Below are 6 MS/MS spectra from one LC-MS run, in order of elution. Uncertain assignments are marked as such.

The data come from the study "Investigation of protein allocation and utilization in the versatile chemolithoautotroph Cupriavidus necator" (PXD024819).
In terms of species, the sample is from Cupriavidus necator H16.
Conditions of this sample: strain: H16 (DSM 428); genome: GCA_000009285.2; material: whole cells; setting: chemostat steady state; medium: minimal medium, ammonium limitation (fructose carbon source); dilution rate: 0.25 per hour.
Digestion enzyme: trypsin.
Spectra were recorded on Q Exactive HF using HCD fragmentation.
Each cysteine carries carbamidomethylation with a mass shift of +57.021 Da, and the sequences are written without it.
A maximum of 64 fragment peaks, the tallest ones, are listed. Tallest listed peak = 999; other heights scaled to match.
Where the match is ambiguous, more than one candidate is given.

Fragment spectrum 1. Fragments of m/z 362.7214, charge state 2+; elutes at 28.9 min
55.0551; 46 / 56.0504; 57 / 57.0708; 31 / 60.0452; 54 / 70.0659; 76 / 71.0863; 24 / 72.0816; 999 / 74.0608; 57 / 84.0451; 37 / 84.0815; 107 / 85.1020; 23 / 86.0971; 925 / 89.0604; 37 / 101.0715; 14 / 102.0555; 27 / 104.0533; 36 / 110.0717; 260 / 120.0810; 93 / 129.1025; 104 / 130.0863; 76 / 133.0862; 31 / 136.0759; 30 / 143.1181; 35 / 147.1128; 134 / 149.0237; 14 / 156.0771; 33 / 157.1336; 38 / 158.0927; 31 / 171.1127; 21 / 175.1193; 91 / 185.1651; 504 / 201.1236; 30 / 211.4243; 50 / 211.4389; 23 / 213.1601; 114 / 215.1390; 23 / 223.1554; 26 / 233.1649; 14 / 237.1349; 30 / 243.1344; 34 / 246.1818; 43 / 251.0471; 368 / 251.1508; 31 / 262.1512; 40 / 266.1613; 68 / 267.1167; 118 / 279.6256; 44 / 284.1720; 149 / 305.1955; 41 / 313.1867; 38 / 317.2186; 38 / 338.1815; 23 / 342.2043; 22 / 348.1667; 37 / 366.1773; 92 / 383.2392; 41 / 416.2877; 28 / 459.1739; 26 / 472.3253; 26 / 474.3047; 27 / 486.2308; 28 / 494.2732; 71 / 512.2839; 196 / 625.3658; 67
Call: no peptide assigned

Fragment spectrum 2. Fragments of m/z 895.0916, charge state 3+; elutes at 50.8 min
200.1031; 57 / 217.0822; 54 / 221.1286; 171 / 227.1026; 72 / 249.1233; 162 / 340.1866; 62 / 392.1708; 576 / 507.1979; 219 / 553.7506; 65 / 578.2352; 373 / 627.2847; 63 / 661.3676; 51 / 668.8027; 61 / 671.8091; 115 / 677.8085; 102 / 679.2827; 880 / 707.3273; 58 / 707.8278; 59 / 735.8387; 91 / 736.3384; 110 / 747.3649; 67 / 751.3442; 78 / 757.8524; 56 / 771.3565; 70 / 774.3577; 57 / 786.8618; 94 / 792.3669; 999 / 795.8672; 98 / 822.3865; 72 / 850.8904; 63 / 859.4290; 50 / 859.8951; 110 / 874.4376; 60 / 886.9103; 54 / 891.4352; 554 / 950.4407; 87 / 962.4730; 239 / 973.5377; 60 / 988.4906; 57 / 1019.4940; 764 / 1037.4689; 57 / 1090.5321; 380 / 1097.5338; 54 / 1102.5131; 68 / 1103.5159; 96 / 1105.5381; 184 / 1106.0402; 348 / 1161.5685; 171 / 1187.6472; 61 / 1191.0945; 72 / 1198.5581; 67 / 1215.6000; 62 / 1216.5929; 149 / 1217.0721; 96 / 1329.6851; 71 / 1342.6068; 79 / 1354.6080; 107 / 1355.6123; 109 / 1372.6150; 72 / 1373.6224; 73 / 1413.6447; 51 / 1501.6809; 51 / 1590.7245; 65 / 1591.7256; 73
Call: FTPELLHACESSFAAGAVLTADGCR isolated at M+3
Chance of being right: 0.99
What each peak is:
200.1031; 57 "int. AAG" / 217.0822; 54 "int. ES" / 221.1286; 171 "a_2" / 227.1026; 72 "int. PE" / 249.1233; 162 "b_2" / 340.1866; 62 "int. PEL" / 392.1708; 576 "y_3" / 507.1979; 219 "y_4" / 553.7506; 65 "none" / 578.2352; 373 "y_5" / 627.2847; 63 "none" / 661.3676; 51 "int. PELLHA" / 668.8027; 61 "none" / 671.8091; 115 "none" / 677.8085; 102 "b_12-H2O^2+" / 679.2827; 880 "y_6" / 707.3273; 58 "none" / 707.8278; 59 "none" / 735.8387; 91 "none" / 736.3384; 110 "none" / 747.3649; 67 "none" / 751.3442; 78 "b_13-H2O^2+" / 757.8524; 56 "none" / 771.3565; 70 "none" / 774.3577; 57 "y_7-H2O" / 786.8618; 94 "b_14-H2O^2+" / 792.3669; 999 "y_7" / 795.8672; 98 "b_14^2+" / 822.3865; 72 "b_15-H2O^2+" / 850.8904; 63 "b_16-H2O^2+" / 859.4290; 50 "none" / 859.8951; 110 "b_16^2+" / 874.4376; 60 "none" / 886.9103; 54 "none" / 891.4352; 554 "y_8" / 950.4407; 87 "none" / 962.4730; 239 "y_9" / 973.5377; 60 "none" / 988.4906; 57 "none" / 1019.4940; 764 "y_10" / 1037.4689; 57 "none" / 1090.5321; 380 "y_11" / 1097.5338; 54 "none" / 1102.5131; 68 "none" / 1103.5159; 96 "y_21^2+" / 1105.5381; 184 "none" / 1106.0402; 348 "none" / 1161.5685; 171 "y_12" / 1187.6472; 61 "none" / 1191.0945; 72 "none" / 1198.5581; 67 "b_10" / 1215.6000; 62 "none" / 1216.5929; 149 "none" / 1217.0721; 96 "none" / 1329.6851; 71 "none" / 1342.6068; 79 "none" / 1354.6080; 107 "b_12-H2O" / 1355.6123; 109 "b_12-H2O isotope" / 1372.6150; 72 "b_12" / 1373.6224; 73 "b_12 isotope" / 1413.6447; 51 "none" / 1501.6809; 51 "b_13-H2O" / 1590.7245; 65 "b_14" / 1591.7256; 73 "b_14 isotope"

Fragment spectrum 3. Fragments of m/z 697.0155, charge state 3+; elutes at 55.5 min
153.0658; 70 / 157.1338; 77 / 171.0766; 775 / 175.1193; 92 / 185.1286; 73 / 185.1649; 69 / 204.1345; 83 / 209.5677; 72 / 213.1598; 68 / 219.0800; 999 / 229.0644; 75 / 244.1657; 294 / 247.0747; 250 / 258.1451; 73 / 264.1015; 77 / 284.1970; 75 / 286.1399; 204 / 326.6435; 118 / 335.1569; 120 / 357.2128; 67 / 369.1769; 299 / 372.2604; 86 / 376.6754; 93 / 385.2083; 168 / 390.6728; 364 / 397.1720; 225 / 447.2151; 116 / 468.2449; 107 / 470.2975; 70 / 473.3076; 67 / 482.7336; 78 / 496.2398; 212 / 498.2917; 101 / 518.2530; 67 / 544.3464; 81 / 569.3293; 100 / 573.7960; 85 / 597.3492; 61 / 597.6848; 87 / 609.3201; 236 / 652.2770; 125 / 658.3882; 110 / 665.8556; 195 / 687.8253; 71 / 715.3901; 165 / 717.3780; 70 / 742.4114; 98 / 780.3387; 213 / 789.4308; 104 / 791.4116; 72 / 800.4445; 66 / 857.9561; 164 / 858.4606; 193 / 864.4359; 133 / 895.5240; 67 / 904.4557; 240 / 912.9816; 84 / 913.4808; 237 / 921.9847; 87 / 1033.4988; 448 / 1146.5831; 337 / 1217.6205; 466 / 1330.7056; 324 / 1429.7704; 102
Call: DMQN(deam)GIVLAIEDMNATKPK
Chance of being right: 0.90
What each peak is:
153.0658; 70 "none" / 157.1338; 77 "int. LA-CO" / 171.0766; 775 "none" / 175.1193; 92 "none" / 185.1286; 73 "int. LA" / 185.1649; 69 "int. IV-CO" / 204.1345; 83 "none" / 209.5677; 72 "none" / 213.1598; 68 "int. IV" / 219.0800; 999 "a_2" / 229.0644; 75 "b_2-H2O" / 244.1657; 294 "y_2" / 247.0747; 250 "b_2" / 258.1451; 73 "none" / 264.1015; 77 "none" / 284.1970; 75 "int. VLA" / 286.1399; 204 "int. N(deam)GI" / 326.6435; 118 "none" / 335.1569; 120 "none" / 357.2128; 67 "none" / 369.1769; 299 "none" / 372.2604; 86 "y_3" / 376.6754; 93 "none" / 385.2083; 168 "int. N(deam)GIV" / 390.6728; 364 "none" / 397.1720; 225 "none" / 447.2151; 116 "none" / 468.2449; 107 "none" / 470.2975; 70 "none" / 473.3076; 67 "y_4" / 482.7336; 78 "none" / 496.2398; 212 "none" / 498.2917; 101 "none" / 518.2530; 67 "none" / 544.3464; 81 "y_5" / 569.3293; 100 "none" / 573.7960; 85 "y_10^2+" / 597.3492; 61 "none" / 597.6848; 87 "none" / 609.3201; 236 "none" / 652.2770; 125 "none" / 658.3882; 110 "y_6" / 665.8556; 195 "y_12^2+" / 687.8253; 71 "none" / 715.3901; 165 "y_13^2+" / 717.3780; 70 "none" / 742.4114; 98 "none" / 780.3387; 213 "none" / 789.4308; 104 "y_7" / 791.4116; 72 "none" / 800.4445; 66 "y_15^2+" / 857.9561; 164 "y_16^2+" / 858.4606; 193 "y_16^2+ isotope" / 864.4359; 133 "none" / 895.5240; 67 "none" / 904.4557; 240 "y_8" / 912.9816; 84 "y_17-H2O^2+" / 913.4808; 237 "y_17-NH3^2+" / 921.9847; 87 "y_17^2+" / 1033.4988; 448 "y_9" / 1146.5831; 337 "y_10" / 1217.6205; 466 "y_11" / 1330.7056; 324 "y_12" / 1429.7704; 102 "y_13"

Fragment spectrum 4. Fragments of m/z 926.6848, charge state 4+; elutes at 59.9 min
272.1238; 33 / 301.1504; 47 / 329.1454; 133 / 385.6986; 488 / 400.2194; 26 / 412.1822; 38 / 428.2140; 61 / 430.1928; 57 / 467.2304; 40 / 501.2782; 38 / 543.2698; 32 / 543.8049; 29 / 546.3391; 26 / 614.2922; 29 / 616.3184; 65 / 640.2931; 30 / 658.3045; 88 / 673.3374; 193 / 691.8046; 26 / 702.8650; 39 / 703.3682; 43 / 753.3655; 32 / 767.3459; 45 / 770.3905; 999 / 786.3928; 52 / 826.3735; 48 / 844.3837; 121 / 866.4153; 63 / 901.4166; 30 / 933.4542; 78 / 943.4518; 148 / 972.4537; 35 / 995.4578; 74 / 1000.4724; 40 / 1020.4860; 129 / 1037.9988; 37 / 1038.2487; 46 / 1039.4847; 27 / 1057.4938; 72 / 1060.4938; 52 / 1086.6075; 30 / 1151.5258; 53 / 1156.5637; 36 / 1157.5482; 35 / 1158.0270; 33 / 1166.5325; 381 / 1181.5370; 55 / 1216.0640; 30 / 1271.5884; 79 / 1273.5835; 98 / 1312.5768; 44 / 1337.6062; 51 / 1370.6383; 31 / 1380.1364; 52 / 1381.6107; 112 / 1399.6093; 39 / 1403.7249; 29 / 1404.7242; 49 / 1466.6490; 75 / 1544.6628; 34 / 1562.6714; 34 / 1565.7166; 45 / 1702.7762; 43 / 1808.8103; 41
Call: TQAELDWVGGVDVPDAQFAHVEWMSYPGGAQNAR isolated at M+2
Chance of being right: 0.99
What each peak is:
272.1238; 33 "int. GVD" / 301.1504; 47 "b_3" / 329.1454; 133 "int. QAE" / 385.6986; 488 "y_8^2+" / 400.2194; 26 "none" / 412.1822; 38 "b_4-H2O" / 428.2140; 61 "none" / 430.1928; 57 "b_4" / 467.2304; 40 "y_9^2+" / 501.2782; 38 "none" / 543.2698; 32 "none" / 543.8049; 29 "none" / 546.3391; 26 "none" / 614.2922; 29 "none" / 616.3184; 65 "y_6" / 640.2931; 30 "b_6-H2O" / 658.3045; 88 "b_6" / 673.3374; 193 "y_7" / 691.8046; 26 "none" / 702.8650; 39 "none" / 703.3682; 43 "none" / 753.3655; 32 "y_8-NH3" / 767.3459; 45 "none" / 770.3905; 999 "y_8" / 786.3928; 52 "none" / 826.3735; 48 "b_7-H2O" / 844.3837; 121 "b_7" / 866.4153; 63 "none" / 901.4166; 30 "y_25^3+" / 933.4542; 78 "y_9" / 943.4518; 148 "b_8" / 972.4537; 35 "none" / 995.4578; 74 "none" / 1000.4724; 40 "b_9" / 1020.4860; 129 "y_10" / 1037.9988; 37 "none" / 1038.2487; 46 "none" / 1039.4847; 27 "b_10-H2O" / 1057.4938; 72 "b_10" / 1060.4938; 52 "y_19^2+" / 1086.6075; 30 "none" / 1151.5258; 53 "y_11" / 1156.5637; 36 "b_11" / 1157.5482; 35 "none" / 1158.0270; 33 "y_21-NH3^2+" / 1166.5325; 381 "y_21^2+" / 1181.5370; 55 "none" / 1216.0640; 30 "y_22^2+" / 1271.5884; 79 "b_12" / 1273.5835; 98 "y_23^2+" / 1312.5768; 44 "none" / 1337.6062; 51 "y_12" / 1370.6383; 31 "none" / 1380.1364; 52 "y_26^2+" / 1381.6107; 112 "none" / 1399.6093; 39 "none" / 1403.7249; 29 "none" / 1404.7242; 49 "none" / 1466.6490; 75 "y_13" / 1544.6628; 34 "none" / 1562.6714; 34 "none" / 1565.7166; 45 "y_14" / 1702.7762; 43 "y_15" / 1808.8103; 41 "none"

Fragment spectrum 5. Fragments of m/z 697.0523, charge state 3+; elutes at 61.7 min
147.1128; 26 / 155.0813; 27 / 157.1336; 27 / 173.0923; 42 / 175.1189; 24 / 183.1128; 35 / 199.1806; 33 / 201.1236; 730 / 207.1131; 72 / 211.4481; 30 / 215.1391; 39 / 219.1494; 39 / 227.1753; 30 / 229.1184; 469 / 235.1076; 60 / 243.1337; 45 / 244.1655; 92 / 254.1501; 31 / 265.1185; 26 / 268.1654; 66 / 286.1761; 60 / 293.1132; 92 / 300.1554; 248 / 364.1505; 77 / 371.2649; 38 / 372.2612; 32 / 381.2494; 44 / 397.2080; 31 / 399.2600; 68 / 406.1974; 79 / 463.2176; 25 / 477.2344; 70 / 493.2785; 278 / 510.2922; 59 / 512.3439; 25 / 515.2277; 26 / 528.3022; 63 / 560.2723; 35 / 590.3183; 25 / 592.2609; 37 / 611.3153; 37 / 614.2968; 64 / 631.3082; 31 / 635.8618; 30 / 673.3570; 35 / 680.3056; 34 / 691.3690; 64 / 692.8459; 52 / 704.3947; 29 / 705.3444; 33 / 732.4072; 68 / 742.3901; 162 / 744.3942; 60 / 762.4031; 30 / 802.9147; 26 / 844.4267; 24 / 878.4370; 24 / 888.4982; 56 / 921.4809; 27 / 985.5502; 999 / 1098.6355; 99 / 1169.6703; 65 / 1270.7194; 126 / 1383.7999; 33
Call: DLAYELITAIPGVTCVKPK isolated at M+1
Chance of being right: 0.99
What each peak is:
147.1128; 26 "y_1" / 155.0813; 27 "int. PG" / 157.1336; 27 "none" / 173.0923; 42 "int. TA" / 175.1189; 24 "none" / 183.1128; 35 "none" / 199.1806; 33 "int. LI-CO" / 201.1236; 730 "a_2" / 207.1131; 72 "int. AY-CO" / 211.4481; 30 "none" / 215.1391; 39 "int. IT" / 219.1494; 39 "none" / 227.1753; 30 "int. LI" / 229.1184; 469 "b_2" / 235.1076; 60 "int. AY" / 243.1337; 45 "int. EL" / 244.1655; 92 "y_2" / 254.1501; 31 "int. PGV" / 265.1185; 26 "int. YE-CO" / 268.1654; 66 "int. IPG" / 286.1761; 60 "int. ITA" / 293.1132; 92 "int. YE" / 300.1554; 248 "b_3" / 364.1505; 77 "int. AYE" / 371.2649; 38 "none" / 372.2612; 32 "y_3" / 381.2494; 44 "none" / 397.2080; 31 "none" / 399.2600; 68 "int. LITA" / 406.1974; 79 "int. YEL" / 463.2176; 25 "b_4" / 477.2344; 70 "int. LAYE" / 493.2785; 278 "y_9^2+" / 510.2922; 59 "none" / 512.3439; 25 "none" / 515.2277; 26 "int. PGVTC" / 528.3022; 63 "none" / 560.2723; 35 "none" / 590.3183; 25 "none" / 592.2609; 37 "b_5" / 611.3153; 37 "none" / 614.2968; 64 "int. PGVTCV" / 631.3082; 31 "none" / 635.8618; 30 "y_12^2+" / 673.3570; 35 "none" / 680.3056; 34 "none" / 691.3690; 64 "none" / 692.8459; 52 "none" / 704.3947; 29 "none" / 705.3444; 33 "b_6" / 732.4072; 68 "y_6" / 742.3901; 162 "none" / 744.3942; 60 "none" / 762.4031; 30 "none" / 802.9147; 26 "none" / 844.4267; 24 "none" / 878.4370; 24 "none" / 888.4982; 56 "y_8" / 921.4809; 27 "none" / 985.5502; 999 "y_9" / 1098.6355; 99 "y_10" / 1169.6703; 65 "y_11" / 1270.7194; 126 "y_12" / 1383.7999; 33 "y_13"

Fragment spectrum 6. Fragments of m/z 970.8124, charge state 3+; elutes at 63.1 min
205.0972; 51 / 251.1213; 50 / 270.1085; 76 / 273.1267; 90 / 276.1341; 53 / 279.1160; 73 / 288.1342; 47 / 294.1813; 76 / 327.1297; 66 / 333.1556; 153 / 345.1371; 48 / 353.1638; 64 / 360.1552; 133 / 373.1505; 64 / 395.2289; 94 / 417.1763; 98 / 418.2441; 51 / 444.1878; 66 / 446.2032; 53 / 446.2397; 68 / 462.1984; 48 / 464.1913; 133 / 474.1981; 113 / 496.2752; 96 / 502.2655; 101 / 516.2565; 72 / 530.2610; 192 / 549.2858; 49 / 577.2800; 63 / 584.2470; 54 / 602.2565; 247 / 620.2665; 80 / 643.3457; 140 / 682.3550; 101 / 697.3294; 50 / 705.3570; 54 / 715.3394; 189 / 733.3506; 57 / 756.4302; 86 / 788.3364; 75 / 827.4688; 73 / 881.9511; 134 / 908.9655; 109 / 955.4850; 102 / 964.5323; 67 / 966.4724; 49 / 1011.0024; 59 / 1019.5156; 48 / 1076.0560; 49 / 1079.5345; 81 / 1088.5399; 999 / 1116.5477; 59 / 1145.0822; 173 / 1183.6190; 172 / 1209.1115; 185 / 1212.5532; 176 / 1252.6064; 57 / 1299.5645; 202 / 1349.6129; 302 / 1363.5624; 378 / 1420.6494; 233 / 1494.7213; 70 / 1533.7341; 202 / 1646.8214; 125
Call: GTEGFGAIPFDGIILAHSNEAEWTTFK isolated at M+2
Chance of being right: 0.99
What each peak is:
205.0972; 51 "int. GF" / 251.1213; 50 "none" / 270.1085; 76 "b_3-H2O" / 273.1267; 90 "none" / 276.1341; 53 "int. FGA" / 279.1160; 73 "none" / 288.1342; 47 "int. WT" / 294.1813; 76 "y_2" / 327.1297; 66 "b_4-H2O" / 333.1556; 153 "int. GFGA" / 345.1371; 48 "b_4" / 353.1638; 64 "none" / 360.1552; 133 "int. PFD" / 373.1505; 64 "none" / 395.2289; 94 "y_3" / 417.1763; 98 "int. EWT" / 418.2441; 51 "none" / 444.1878; 66 "none" / 446.2032; 53 "none" / 446.2397; 68 "none" / 462.1984; 48 "none" / 464.1913; 133 "none" / 474.1981; 113 "b_5-H2O" / 496.2752; 96 "y_4" / 502.2655; 101 "none" / 516.2565; 72 "none" / 530.2610; 192 "int. PFDGI" / 549.2858; 49 "none" / 577.2800; 63 "none" / 584.2470; 54 "none" / 602.2565; 247 "b_7-H2O" / 620.2665; 80 "b_7" / 643.3457; 140 "int. PFDGII" / 682.3550; 101 "y_5" / 697.3294; 50 "none" / 705.3570; 54 "a_8" / 715.3394; 189 "b_8-H2O" / 733.3506; 57 "b_8" / 756.4302; 86 "none" / 788.3364; 75 "none" / 827.4688; 73 "none" / 881.9511; 134 "none" / 908.9655; 109 "y_16^2+" / 955.4850; 102 "none" / 964.5323; 67 "none" / 966.4724; 49 "y_17^2+" / 1011.0024; 59 "none" / 1019.5156; 48 "none" / 1076.0560; 49 "none" / 1079.5345; 81 "y_19-H2O^2+" / 1088.5399; 999 "y_19^2+" / 1116.5477; 59 "none" / 1145.0822; 173 "y_20^2+" / 1183.6190; 172 "none" / 1209.1115; 185 "y_22^2+" / 1212.5532; 176 "y_10" / 1252.6064; 57 "none" / 1299.5645; 202 "none" / 1349.6129; 302 "y_11" / 1363.5624; 378 "none" / 1420.6494; 233 "y_12" / 1494.7213; 70 "none" / 1533.7341; 202 "y_13" / 1646.8214; 125 "y_14"